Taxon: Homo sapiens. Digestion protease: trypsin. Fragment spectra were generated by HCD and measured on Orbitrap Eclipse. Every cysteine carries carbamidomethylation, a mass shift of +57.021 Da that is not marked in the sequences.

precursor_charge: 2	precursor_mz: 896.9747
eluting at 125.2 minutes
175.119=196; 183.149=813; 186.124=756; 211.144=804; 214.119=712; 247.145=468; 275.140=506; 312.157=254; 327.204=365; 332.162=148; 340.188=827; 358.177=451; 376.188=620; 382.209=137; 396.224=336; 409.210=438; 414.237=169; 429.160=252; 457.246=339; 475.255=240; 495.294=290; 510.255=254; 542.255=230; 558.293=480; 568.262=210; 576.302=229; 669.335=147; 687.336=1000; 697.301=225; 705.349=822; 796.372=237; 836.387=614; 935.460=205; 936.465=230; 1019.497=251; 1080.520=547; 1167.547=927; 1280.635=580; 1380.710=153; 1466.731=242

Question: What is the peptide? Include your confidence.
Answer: NVISVLSGQVVEMFDR
Assignment confidence: probable

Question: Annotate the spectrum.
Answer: 175.119 (y1), 186.124 (a2), 214.119 (b2), 327.204 (b3), 396.224 (b4-H2O), 414.237 (b4), 495.294 (b5-H2O), 568.262 (y4), 697.301 (y5), 796.372 (y6), 1080.520 (y9), 1167.547 (y10), 1280.635 (y11), 1466.731 (y13)

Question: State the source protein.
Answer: Protein FAM83G (FAM83G, A6ND36), residues 283 to 298.

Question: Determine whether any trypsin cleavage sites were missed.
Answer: Count: 0.

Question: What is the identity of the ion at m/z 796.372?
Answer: Ion: y6. m/z: 796.372. Corresponds to the last 6 residues (VEMFDR), charge 1+.